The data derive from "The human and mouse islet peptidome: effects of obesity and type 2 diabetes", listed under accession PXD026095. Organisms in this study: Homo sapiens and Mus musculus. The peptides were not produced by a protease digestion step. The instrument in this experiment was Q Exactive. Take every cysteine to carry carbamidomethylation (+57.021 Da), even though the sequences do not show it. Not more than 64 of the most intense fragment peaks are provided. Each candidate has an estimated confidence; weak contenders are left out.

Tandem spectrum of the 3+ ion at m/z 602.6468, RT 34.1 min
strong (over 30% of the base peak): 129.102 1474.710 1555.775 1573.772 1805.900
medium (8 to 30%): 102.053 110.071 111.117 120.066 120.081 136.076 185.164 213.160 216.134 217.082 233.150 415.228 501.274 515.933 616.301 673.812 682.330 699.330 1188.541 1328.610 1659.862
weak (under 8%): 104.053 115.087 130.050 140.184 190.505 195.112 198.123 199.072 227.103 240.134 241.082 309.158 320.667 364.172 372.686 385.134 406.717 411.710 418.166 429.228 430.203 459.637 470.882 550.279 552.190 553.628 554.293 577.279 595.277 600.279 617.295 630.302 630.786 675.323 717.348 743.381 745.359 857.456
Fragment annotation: y1-H2O at 102.05, y1 at 120.07, internal VI-CO at 185.16, internal SK-H2O at 198.12, internal ES-H2O at 199.07, internal VI at 213.16, internal SK at 216.13, internal ES at 217.08, y2 at 233.15, b6-NH3^2 at 364.17, b6^2 at 372.69, b7^2 at 429.23, b4 at 501.27, b5 at 616.30, b11^2 at 630.30, b12^2 at 673.81, b7 at 857.46, b10 at 1188.54, b12-H2O at 1328.61, b13 at 1474.71, b14-H2O at 1555.78, b14 at 1573.77
Sequence: RESKDQLSEDASKVIT
Conf.: very strong, 99%
Could also be: none in contention
Modifications: none
Molecular formula: C74H128N22O30
Theoretical neutral mass: 1804.9167 Da
Share of listed intensity explained: 51%
Bond coverage: 10 of 15
Measured neutral mass: 1804.919 Da
Residues the ladder does not order: R1-K4, S8-D10